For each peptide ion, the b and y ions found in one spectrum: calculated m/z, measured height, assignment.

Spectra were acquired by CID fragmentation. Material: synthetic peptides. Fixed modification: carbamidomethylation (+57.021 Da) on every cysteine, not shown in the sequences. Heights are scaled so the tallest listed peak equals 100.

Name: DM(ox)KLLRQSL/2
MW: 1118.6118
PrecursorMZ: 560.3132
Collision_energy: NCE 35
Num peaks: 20
219.134 1 y2
263.070 4 b2
309.170 1 b5²⁺
347.193 1 y3
365.235 1 y6²⁺
387.221 1 b6²⁺
391.165 3 b3
429.282 13 y7²⁺
451.250 4 b7²⁺
494.766 9 b8²⁺
502.800 100 y8²⁺
503.294 100 y4
504.249 10 b4
616.378 21 y5
617.333 9 b5
729.462 18 y6
773.434 3 b6
857.557 8 y7
901.492 1 b7
988.524 1 b8

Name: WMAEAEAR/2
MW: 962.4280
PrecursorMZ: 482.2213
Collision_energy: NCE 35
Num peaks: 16
175.119 5 y1
246.156 8 y2
288.143 5 y5²⁺
318.127 22 b2
323.661 1 y6²⁺
375.199 6 y3
389.164 7 b3
389.182 7 y7²⁺
446.236 13 y4
518.207 4 b4
575.278 14 y5
589.244 2 b5
646.315 100 y6
718.286 8 b6
777.356 6 y7
789.324 1 b7

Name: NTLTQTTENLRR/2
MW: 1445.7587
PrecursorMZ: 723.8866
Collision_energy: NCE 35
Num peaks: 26
216.098 8 b2
329.182 18 b3
331.220 4 y2
394.722 5 y6²⁺
430.230 17 b4
444.304 9 y3
445.246 9 y7²⁺
509.275 9 y8²⁺
558.288 72 b5
558.347 72 y4
559.799 39 y9²⁺
616.341 17 y10²⁺
636.831 2 b11²⁺
659.336 18 b6
666.865 21 y11²⁺
687.390 17 y5
760.384 2 b7
788.437 12 y6
889.426 17 b8
889.485 17 y7
1003.469 2 b9
1017.544 8 y8
1116.553 5 b10
1118.591 14 y9
1231.675 6 y10
1272.654 100 b11

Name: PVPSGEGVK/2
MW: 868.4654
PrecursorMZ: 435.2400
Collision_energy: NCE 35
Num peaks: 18
147.113 1 y1
197.128 26 b2
245.137 1 y5²⁺
246.181 1 y2
294.181 1 b3
303.203 1 y3
337.179 14 y7²⁺
381.213 1 b4
386.714 1 y8²⁺
432.245 1 y4
438.235 1 b5
489.267 1 y5
567.277 1 b6
576.299 1 y6
624.299 1 b7
673.352 100 y7
723.367 1 b8
772.420 1 y8

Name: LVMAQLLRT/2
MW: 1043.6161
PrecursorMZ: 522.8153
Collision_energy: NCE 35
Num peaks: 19
213.160 16 b2
276.167 22 y2
315.700 1 y5²⁺
344.200 4 b3
351.219 1 y6²⁺
389.251 13 y3
415.237 5 b4
416.739 14 y7²⁺
463.286 100 b8²⁺
466.273 1 y8²⁺
502.335 10 y4
543.296 4 b5
630.393 12 y5
656.380 9 b6
701.430 14 y6
769.464 16 b7
832.471 41 y7
925.565 5 b8
931.539 1 y8

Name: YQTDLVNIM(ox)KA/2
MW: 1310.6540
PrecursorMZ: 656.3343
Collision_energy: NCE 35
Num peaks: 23
218.150 6 y2
292.129 41 b2
296.660 1 y5²⁺
346.194 1 y6²⁺
365.185 16 y3
393.177 7 b3
460.250 1 y8²⁺
478.269 11 y4
508.204 8 b4
510.773 1 y9²⁺
574.803 7 y10²⁺
592.312 62 y5
611.810 1 b10²⁺
621.288 14 b5
691.381 25 y6
720.356 24 b6
804.465 15 y7
834.399 6 b7
919.492 25 y8
947.483 10 b8
1020.539 100 y9
1094.519 12 b9
1148.598 1 y10

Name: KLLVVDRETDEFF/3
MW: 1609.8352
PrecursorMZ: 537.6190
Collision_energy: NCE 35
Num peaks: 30
166.086 9 y1
242.186 1 b2
277.207 1 b5²⁺
313.155 5 y2
334.721 1 b6²⁺
355.270 1 b3
412.771 1 b7²⁺
442.197 1 y3
454.339 1 b4
472.211 1 y7²⁺
477.293 1 b8²⁺
527.816 2 b9²⁺
529.725 1 y8²⁺
553.407 1 b5
557.224 1 y4
579.259 1 y9²⁺
585.330 2 b10²⁺
628.793 2 y10²⁺
649.851 16 b11²⁺
658.272 1 y5
668.434 1 b6
685.335 1 y11²⁺
723.385 100 b12²⁺
741.877 1 y12²⁺
787.314 1 y6
943.416 1 y7
1058.443 1 y8
1157.511 1 y9
1256.579 1 y10
1298.695 1 b11

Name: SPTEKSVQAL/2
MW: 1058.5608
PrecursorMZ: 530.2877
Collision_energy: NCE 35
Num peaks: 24
185.092 15 b2
203.139 41 y2
272.142 1 b5²⁺
286.140 20 b3
323.200 1 y6²⁺
331.198 15 y3
365.193 3 b7²⁺
387.721 1 y7²⁺
415.182 23 b4
429.222 54 b8²⁺
430.266 5 y4
438.245 35 y8²⁺
464.740 100 b9²⁺
486.772 37 y9²⁺
517.298 7 y5
543.277 13 b5
630.309 6 b6
645.393 21 y6
729.378 27 b7
774.436 18 y7
857.436 96 b8
875.483 28 y8
928.473 22 b9
972.536 1 y9

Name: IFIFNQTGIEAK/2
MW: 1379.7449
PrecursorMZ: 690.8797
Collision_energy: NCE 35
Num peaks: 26
218.150 6 y2
261.160 46 b2
309.676 1 y6²⁺
347.193 19 y3
373.706 1 y7²⁺
374.244 22 b3
430.727 2 y8²⁺
460.277 8 y4
504.261 4 y9²⁺
517.298 26 y5
521.312 9 b4
560.803 58 y10²⁺
618.346 39 y6
634.338 18 y11²⁺
635.355 9 b5
746.404 32 y7
763.414 9 b6
860.447 65 y8
864.461 7 b7
921.483 4 b8
1007.516 100 y9
1034.567 17 b9
1120.600 69 y10
1163.609 13 b10
1234.647 8 b11
1267.668 2 y11

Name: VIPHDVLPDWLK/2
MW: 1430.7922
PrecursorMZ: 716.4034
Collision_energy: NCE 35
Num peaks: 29
213.160 1 b2
260.197 1 y2
310.213 1 b3
331.187 1 b6²⁺
386.224 1 y6²⁺
436.255 1 b8²⁺
446.276 2 y3
447.271 1 b4
493.271 1 y8²⁺
561.303 1 y4
561.801 4 y9²⁺
562.298 4 b5
586.809 1 b10²⁺
610.327 100 y10²⁺
643.351 1 b11²⁺
658.356 4 y5
661.367 1 b6
666.869 2 y11²⁺
771.440 2 y6
774.451 3 b7
870.508 2 y7
871.504 1 b8
985.535 5 y8
986.531 3 b9
1122.594 1 y9
1172.610 1 b10
1219.647 4 y10
1285.694 1 b11
1332.731 1 y11

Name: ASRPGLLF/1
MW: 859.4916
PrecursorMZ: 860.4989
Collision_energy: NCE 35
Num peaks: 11
279.170 2 y2
315.178 50 b3
392.254 1 y3
412.230 1 b4
449.276 1 y4
469.252 4 b5
546.329 69 y5
582.336 23 b6
695.420 100 b7
702.430 14 y6
789.462 5 y7

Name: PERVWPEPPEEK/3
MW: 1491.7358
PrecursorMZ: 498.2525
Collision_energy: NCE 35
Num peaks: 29
147.113 1 y1
192.106 1 b3²⁺
203.103 1 y3²⁺
227.103 17 b2
251.629 1 y4²⁺
276.155 18 y2
300.155 28 y5²⁺
334.679 38 b5²⁺
364.677 1 y6²⁺
383.204 25 b3
383.206 25 b6²⁺
405.198 1 y3
413.203 45 y7²⁺
447.727 77 b7²⁺
482.272 7 b4
502.251 2 y4
506.243 1 y8²⁺
544.780 1 b9²⁺
599.304 100 y5
609.301 41 b10²⁺
633.828 5 y10²⁺
668.352 48 b5
673.822 4 b11²⁺
698.349 5 y11²⁺
728.346 6 y6
765.404 2 b6
825.399 19 y7
894.447 22 b7
991.500 1 b8